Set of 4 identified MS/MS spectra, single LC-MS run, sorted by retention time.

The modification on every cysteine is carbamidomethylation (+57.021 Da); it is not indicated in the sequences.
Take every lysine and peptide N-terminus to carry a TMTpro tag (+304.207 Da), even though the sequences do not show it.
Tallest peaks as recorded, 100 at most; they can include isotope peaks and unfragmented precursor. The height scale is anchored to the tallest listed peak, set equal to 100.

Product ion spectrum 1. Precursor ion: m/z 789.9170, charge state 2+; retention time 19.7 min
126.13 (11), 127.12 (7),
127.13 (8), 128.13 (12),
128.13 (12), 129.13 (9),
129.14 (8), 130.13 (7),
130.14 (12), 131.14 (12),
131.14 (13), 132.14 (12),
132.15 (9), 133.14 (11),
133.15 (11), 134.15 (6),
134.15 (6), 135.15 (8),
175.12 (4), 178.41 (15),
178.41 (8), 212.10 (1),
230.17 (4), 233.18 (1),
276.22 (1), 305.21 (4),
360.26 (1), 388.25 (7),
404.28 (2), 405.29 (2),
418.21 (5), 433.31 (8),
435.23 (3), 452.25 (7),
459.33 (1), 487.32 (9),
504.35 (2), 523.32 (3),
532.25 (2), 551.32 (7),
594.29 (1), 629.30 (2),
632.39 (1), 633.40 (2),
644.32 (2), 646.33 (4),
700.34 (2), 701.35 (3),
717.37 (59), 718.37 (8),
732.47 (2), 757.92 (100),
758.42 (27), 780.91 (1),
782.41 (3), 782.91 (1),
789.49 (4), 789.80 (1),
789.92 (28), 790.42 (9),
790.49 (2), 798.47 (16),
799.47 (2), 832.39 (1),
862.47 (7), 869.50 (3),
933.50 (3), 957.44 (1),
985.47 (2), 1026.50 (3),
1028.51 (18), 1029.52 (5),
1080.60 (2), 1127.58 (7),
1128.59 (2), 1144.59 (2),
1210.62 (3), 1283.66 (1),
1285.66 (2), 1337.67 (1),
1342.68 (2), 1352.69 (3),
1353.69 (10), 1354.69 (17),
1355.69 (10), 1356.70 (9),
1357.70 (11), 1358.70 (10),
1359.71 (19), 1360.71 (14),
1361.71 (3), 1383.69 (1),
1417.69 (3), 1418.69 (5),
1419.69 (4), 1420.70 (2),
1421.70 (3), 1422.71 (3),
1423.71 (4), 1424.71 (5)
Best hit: M(ox)VPVDAPNPYR (prob. 99%)
Protein: Mucosa-associated lymphoid tissue lymphoma translocation protein 1 (MALT1, Q9UDY8)
Residues: 425-435
Species: Homo sapiens
Identified fragments:
mz,ion
757.92,precursor-CH4SO^2
717.37,y6
789.92,precursor^2
758.42,precursor-CH4SO^2 13C
1028.51,y9
798.47,b5-CH4SO
131.14,reporter ion
132.14,reporter ion
130.14,reporter ion
131.14,reporter ion
128.13,reporter ion
128.13,reporter ion
126.13,reporter ion
133.14,reporter ion
133.15,reporter ion
487.32,b2-CH4SO
132.15,reporter ion
129.13,reporter ion
790.42,precursor^2 13C
129.14,reporter ion
127.13,reporter ion
718.37,y6 13C
135.15,reporter ion
130.13,reporter ion
862.47,b5
551.32,b2
127.12,reporter ion
1127.58,y10
452.25,b1
134.15,reporter ion
134.15,reporter ion
418.21,y3-NH3
1029.52,y9 13C
646.33,y5
175.12,y1
305.21,whole tag
435.23,y3
523.32,a2
933.50,b6
869.50,b6-CH4SO
532.25,y4-NH3
629.30,y5-NH3
1080.60,b8-CH4SO
799.47,b5-CH4SO 13C
1144.59,b8
700.34,y6-NH3
1128.59,y10 13C
780.91,precursor-H2O^2
594.29,PVDAPN internal
832.39,y7

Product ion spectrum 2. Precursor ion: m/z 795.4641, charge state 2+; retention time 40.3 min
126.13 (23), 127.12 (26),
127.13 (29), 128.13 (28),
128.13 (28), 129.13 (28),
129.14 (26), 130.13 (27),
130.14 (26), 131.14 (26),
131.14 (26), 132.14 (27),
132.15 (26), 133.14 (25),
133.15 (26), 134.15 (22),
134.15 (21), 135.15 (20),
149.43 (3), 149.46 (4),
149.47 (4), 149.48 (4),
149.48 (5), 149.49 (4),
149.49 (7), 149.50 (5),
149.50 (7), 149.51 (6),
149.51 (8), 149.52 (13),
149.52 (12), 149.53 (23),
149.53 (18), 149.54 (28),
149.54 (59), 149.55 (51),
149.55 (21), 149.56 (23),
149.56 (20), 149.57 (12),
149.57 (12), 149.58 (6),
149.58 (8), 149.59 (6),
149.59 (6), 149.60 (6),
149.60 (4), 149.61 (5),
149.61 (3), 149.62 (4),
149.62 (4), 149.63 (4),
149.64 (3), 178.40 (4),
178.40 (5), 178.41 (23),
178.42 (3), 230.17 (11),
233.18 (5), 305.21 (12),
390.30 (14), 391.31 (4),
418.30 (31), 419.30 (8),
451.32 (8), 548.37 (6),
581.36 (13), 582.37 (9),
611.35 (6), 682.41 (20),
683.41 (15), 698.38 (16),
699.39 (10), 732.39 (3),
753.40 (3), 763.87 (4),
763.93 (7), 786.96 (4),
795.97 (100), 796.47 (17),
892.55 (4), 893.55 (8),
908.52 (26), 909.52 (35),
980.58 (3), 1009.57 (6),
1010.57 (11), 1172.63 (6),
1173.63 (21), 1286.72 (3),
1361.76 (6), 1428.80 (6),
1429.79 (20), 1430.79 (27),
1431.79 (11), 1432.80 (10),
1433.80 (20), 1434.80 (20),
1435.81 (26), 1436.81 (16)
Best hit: IYTPISCK (prob. 99%)
Protein: Ubiquitin carboxyl-terminal hydrolase 7 (USP7, Q93009)
Residues: 705-712
Species: Homo sapiens
Identified fragments:
mz,ion
418.30,b1
127.13,reporter ion
128.13,reporter ion
129.13,reporter ion
128.13,reporter ion
132.14,reporter ion
130.13,reporter ion
908.52,y5
131.14,reporter ion
132.15,reporter ion
129.14,reporter ion
130.14,reporter ion
133.15,reporter ion
127.12,reporter ion
131.14,reporter ion
133.14,reporter ion
126.13,reporter ion
134.15,reporter ion
134.15,reporter ion
682.41,b3
135.15,reporter ion
698.38,y3
683.41,b3 13C
390.30,a1
581.36,b2
305.21,whole tag
699.39,y3 13C
582.37,b2 13C
419.30,b1 13C
451.32,y1
1172.63,y7
611.35,y2
1009.57,y6
892.55,b5
391.31,a1 13C

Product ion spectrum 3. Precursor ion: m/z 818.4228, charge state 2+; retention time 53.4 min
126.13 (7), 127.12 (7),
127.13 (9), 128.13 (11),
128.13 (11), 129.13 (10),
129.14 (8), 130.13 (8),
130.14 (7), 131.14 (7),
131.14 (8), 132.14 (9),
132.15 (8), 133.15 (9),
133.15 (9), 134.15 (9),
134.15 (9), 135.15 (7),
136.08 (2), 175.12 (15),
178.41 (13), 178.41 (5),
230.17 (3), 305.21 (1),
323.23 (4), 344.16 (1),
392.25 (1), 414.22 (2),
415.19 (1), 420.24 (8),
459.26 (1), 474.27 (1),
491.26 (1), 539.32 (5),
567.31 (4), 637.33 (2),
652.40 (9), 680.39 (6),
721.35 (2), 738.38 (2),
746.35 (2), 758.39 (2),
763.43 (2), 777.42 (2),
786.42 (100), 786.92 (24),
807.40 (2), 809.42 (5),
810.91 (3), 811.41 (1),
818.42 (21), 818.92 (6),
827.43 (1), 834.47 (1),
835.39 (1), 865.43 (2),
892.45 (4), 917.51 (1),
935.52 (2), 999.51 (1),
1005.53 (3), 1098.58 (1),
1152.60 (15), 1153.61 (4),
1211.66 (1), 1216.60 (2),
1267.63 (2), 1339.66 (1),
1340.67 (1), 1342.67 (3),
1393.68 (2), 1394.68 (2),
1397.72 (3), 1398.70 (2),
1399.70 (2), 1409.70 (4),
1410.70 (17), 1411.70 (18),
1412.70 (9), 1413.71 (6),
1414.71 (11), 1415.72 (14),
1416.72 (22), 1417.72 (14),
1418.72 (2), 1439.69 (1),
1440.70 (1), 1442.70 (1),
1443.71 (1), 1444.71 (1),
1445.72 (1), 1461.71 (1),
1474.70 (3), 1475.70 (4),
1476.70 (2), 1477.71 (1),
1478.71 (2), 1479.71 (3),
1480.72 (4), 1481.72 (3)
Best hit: DFIM(ox)ATYLADR (prob. 99%)
Protein: ATP-binding cassette sub-family E member 1 (ABCE1, P61221)
Residues: 521-531
Species: Homo sapiens
Identified fragments:
mz,ion
786.42,precursor-CH4SO^2
786.92,precursor-CH4SO^2 13C
818.42,precursor^2
175.12,y1
1152.60,y10-CH4SO
128.13,reporter ion
128.13,reporter ion
129.13,reporter ion
133.15,reporter ion
133.15,reporter ion
652.40,a3
127.13,reporter ion
132.14,reporter ion
134.15,reporter ion
134.15,reporter ion
129.14,reporter ion
131.14,reporter ion
132.15,reporter ion
420.24,b1
130.13,reporter ion
131.14,reporter ion
127.12,reporter ion
130.14,reporter ion
126.13,reporter ion
135.15,reporter ion
680.39,b3
818.92,precursor^2 13C
809.42,y7
539.32,a2
567.31,b2
892.45,y8-CH4SO
1153.61,y10-CH4SO 13C
1397.72,b10-CH4SO
1005.53,y9-CH4SO
1216.60,y10
136.08,Imm-Y
637.33,y5
763.43,b4-CH4SO
935.52,b6-CH4SO
738.38,y6
721.35,y6-NH3
834.47,b5-CH4SO
827.43,b4
1098.58,b7-CH4SO
305.21,whole tag
344.16,y3-NH3
392.25,a1
1211.66,b8-CH4SO
474.27,y4
999.51,b6

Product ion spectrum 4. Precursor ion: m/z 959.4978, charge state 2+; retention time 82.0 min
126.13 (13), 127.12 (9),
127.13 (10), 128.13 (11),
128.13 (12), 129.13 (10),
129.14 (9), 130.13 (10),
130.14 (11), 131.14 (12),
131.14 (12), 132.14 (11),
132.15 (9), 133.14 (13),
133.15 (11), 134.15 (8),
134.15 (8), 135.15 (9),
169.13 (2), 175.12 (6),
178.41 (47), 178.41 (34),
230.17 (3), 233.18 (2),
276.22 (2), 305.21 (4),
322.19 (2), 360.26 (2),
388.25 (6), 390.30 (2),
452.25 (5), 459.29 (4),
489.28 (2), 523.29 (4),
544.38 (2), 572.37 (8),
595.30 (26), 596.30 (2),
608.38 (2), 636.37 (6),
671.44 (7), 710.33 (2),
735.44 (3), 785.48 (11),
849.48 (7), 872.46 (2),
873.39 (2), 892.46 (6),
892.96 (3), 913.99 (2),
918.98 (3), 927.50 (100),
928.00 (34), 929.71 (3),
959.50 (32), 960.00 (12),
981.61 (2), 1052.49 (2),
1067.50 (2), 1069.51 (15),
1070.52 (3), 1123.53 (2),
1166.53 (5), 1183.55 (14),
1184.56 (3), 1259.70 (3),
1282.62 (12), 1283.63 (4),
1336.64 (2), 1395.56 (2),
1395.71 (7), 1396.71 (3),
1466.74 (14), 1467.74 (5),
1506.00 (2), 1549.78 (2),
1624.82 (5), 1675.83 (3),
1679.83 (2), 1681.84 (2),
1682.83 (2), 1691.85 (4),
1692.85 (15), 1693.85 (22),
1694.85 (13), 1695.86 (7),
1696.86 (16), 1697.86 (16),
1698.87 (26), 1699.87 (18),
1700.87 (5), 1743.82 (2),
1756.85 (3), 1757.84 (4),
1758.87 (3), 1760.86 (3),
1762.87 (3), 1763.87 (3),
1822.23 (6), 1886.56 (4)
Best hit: M(ox)ALVNPVYDCLFR (prob. 99%)
Protein: MIF4G domain-containing protein (MIF4GD, A9UHW6)
Residues: 123-135
Species: Homo sapiens
Identified fragments:
mz,ion
927.50,precursor-CH4SO^2
928.00,precursor-CH4SO^2 13C
959.50,precursor^2
595.30,y4
1069.51,y8
1183.55,y9
1466.74,y12
126.13,reporter ion
133.14,reporter ion
131.14,reporter ion
1282.62,y10
128.13,reporter ion
131.14,reporter ion
960.00,precursor^2 13C
132.14,reporter ion
133.15,reporter ion
128.13,reporter ion
785.48,b5-CH4SO
130.14,reporter ion
127.13,reporter ion
129.13,reporter ion
130.13,reporter ion
129.14,reporter ion
127.12,reporter ion
132.15,reporter ion
135.15,reporter ion
572.37,b3-CH4SO
134.15,reporter ion
134.15,reporter ion
1395.71,y11
671.44,b4-CH4SO
849.48,b5
636.37,b3
175.12,y1
452.25,b1
1166.53,y9-NH3
1467.74,y12 13C
523.29,b2
305.21,whole tag
459.29,b2-CH4SO
1283.63,y10 13C
1070.52,y8 13C
1259.70,b9-CH4SO
735.44,b4
1396.71,y11 13C
1184.56,y9 13C
873.39,y6
596.30,y4 13C
981.61,b7-CH4SO
608.38,a3
710.33,y5
1052.49,y8-NH3
322.19,y2

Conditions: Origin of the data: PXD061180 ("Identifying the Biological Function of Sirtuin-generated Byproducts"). Sample species: Homo sapiens. The study asks whether O-acetyl-ADP-ribose, a byproduct of sirtuin deacetylation, and related metabolites bind proteins. HCT116 cell lysates were treated with water or each metabolite, heated over a temperature gradient, and the soluble proteome was quantified in one TMTpro multiplex using a proteome integral solubility (PISA) assay. The runs are basic reversed-phase fractions of that single multiplex. Recorded for this sample: strain: HCT116; material: cell lysate; extract: soluble fraction after 48-58 °C heat gradient; multiplexed treatments: water control, O-acetyl-ADP-ribose, ADP-ribose, nicotinamide, NAD, AMP (1 mM each). For digestion, trypsin was used. The peptide ions were fragmented by HCD; the mass spectrometer was Orbitrap Fusion Lumos.